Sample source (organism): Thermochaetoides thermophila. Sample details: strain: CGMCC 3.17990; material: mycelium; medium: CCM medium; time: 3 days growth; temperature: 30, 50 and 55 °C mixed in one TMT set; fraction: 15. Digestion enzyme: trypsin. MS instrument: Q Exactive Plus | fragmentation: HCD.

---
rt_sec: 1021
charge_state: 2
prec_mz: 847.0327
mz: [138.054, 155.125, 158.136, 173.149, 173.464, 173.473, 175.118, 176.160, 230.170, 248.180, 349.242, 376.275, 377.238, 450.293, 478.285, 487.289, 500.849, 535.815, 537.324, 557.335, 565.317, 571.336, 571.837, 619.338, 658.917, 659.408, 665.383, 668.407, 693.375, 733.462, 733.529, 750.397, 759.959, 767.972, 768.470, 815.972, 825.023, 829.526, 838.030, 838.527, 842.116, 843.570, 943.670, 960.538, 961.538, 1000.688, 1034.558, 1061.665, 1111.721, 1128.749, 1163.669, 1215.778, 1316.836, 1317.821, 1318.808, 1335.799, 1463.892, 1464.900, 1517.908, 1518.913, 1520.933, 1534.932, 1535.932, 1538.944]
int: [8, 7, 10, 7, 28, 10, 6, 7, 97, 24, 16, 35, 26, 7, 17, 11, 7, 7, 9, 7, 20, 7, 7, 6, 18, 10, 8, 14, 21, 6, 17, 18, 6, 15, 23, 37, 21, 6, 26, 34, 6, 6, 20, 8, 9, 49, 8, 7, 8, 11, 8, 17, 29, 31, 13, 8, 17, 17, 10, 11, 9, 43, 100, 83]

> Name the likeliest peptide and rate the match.
  [+229.1629]-FTSQGPLK[+229.1629]K[+229.1629] (99%)

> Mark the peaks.
- whole tag, 230.170
- y5, 1000.688
- y1, 376.275
- precursor-NH3 2+, 838.527
- y8, 1316.836
- b1, 377.238
- precursor-H2O 2+, 838.030
- b4, 693.375
- y4, 943.670
- b3, 565.317
- y8 2+, 658.917
- b5, 750.397
- y7, 1215.778
- b2, 478.285
- y2, 733.529
- a1, 349.242
- y6, 1128.749
- b7 13C, 961.538
- a3, 537.324
- b7, 960.538
- a4, 665.383
- y6-NH3, 1111.721
- a2, 450.293
- y5 2+, 500.849

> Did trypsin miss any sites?
1 missed, following K8.

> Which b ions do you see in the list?
b1, b2, b3, b4, b5 and b7.

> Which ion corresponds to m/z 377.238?
Ion b1 is the peak at m/z 377.238: the first residue (F), charge 1+.

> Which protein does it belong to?
Carbon-sulfur lyase-like protein (CTHT_0051380, G0SDD3, Chaetomium thermophilum), residues 51 to 59.